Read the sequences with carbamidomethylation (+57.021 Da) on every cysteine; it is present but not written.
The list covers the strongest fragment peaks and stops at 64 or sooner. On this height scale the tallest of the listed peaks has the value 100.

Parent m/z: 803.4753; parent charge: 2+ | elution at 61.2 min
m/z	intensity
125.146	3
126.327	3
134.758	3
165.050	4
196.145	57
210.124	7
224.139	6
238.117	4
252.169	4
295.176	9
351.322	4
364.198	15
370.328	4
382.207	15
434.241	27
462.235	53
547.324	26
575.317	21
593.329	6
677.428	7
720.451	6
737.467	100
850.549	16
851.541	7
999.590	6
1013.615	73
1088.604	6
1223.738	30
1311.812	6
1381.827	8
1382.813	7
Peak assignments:
y7+ 737.467
y8+ +L 850.549
y9+ +Y 1013.615
y13+ 1381.827
b6+ 593.329
b5-H2O+ 462.235
b6-H2O+ 575.317
Best match: (pyro)-QIASPIYLPPILAAR
Certainty: 90%
Other possibilities: none found
Mods: cyclisation to pyroglutamate on the N-terminus
Elemental formula: C77H124N18O19
Explained intensity: 51%
Organism: Homo sapiens
Residues the ladder does not order: Q1-I2, A3-I6, P9-R15

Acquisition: Origin (species): Homo sapiens. The protease used was trypsin. The experiment used HCD for fragmentation.